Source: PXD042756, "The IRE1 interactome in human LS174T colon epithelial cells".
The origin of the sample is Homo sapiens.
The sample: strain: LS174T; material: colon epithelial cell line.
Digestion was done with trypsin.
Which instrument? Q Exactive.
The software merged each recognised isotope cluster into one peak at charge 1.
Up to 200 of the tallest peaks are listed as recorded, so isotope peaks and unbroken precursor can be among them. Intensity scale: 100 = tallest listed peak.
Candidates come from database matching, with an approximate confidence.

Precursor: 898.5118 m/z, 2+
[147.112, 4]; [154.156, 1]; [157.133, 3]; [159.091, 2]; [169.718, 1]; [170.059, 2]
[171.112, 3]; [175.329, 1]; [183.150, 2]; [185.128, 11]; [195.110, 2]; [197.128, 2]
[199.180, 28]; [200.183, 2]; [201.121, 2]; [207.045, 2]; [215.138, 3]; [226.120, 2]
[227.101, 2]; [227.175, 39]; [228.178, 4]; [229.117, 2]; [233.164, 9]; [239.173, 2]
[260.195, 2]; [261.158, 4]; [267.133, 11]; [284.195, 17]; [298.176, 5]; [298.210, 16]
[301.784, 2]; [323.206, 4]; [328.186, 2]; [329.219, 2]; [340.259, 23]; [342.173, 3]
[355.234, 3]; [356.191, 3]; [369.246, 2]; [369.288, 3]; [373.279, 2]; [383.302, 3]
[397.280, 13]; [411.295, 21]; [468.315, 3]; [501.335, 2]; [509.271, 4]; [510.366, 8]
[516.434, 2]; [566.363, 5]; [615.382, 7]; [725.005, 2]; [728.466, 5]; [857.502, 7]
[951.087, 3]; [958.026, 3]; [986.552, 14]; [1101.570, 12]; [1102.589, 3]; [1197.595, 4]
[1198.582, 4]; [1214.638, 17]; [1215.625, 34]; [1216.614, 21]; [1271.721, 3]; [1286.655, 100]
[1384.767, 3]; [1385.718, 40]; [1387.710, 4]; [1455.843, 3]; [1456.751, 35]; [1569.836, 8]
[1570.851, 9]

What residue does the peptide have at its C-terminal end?
Lysine, symbol K.

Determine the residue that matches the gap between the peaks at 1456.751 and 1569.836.
The separation is 113.085, consistent with leucine or isoleucine (L/I) at residue mass 113.084.

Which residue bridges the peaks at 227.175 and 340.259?
The gap is 113.084, which matches leucine or isoleucine (L/I), residue mass 113.084.

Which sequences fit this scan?
ILLAVANDEELNQLLK (confidence 99%)

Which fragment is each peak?
m/z 147.112: y1
m/z 157.133: internal-LA-CO
m/z 171.112: internal-AV
m/z 185.128: internal-LA
m/z 199.180: a2
m/z 200.183: a2 iso1
m/z 227.175: b2
m/z 228.178: b2 iso1
m/z 260.195: y2
m/z 284.195: internal-LAV
m/z 298.210: internal-LLA
m/z 340.259: b3
m/z 355.234: internal-QLL
m/z 356.191: internal-LNQ
m/z 373.279: y3
m/z 383.302: a4
m/z 397.280: internal-LLAV
m/z 411.295: b4
m/z 501.335: y4
m/z 510.366: b5
m/z 615.382: y5
m/z 728.466: y6
m/z 857.502: y7
m/z 986.552: y8
m/z 1101.570: y9
m/z 1197.595: y10-H2O
m/z 1198.582: y10-NH3
m/z 1215.625: y10
m/z 1286.655: y11
m/z 1385.718: y12
m/z 1456.751: y13
m/z 1569.836: y14
m/z 1570.851: y14 iso1

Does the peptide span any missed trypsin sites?
No missed cleavages.

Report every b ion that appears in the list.
b2, b3, b4 and b5.

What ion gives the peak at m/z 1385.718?
The ion y12 accounts for m/z 1385.718: the last 12 residues (VANDEELNQLLK), charge 1+.